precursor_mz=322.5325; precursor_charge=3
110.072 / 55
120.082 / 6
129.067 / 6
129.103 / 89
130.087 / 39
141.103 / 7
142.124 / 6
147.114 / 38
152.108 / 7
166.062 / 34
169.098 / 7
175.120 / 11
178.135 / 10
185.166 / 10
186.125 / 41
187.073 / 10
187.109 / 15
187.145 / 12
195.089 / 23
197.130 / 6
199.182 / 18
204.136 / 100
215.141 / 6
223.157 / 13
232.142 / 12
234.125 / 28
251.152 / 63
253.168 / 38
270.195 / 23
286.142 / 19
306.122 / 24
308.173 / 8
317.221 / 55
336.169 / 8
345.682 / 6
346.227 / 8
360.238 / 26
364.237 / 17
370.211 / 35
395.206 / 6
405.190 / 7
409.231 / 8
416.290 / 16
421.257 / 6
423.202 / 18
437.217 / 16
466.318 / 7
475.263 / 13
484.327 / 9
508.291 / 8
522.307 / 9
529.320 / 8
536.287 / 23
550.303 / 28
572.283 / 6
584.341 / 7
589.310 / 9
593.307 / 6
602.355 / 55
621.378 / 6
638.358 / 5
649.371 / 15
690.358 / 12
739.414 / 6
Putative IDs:
* LIHGEVLGK (near certain, 99%)
Molecular formula: C44H76N12O12 | Explained intensity: 66% | Bond coverage: 7 of 8 | Neutral mass: 964.576 Da | Stretches of unproven order: none
Explained peaks: Imm-H = 110.072; y1-18 = 129.103; y1-17 = 130.087; y1 = 147.114; y2-18 = 186.125; internal GE = 187.073; y2-17 = 187.109; internal HG = 195.089; a2 = 199.182; y2 = 204.136; internal IH-28 = 223.157; internal IH = 251.152; internal GEV = 286.142; internal IHG = 308.173; y3 = 317.221; b3-18 = 346.227; b3 = 364.237; y7^2 = 370.211; y4 = 416.290; b4 = 421.257; internal HGEV = 423.202; internal IHGE = 437.217; a5 = 522.307; b5 = 550.303; y6-18 = 584.341; y6 = 602.355; a6 = 621.378; b6 = 649.371; y7 = 739.414

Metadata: The sample under study is from Homo sapiens. Fragmentation was carried out by HCD.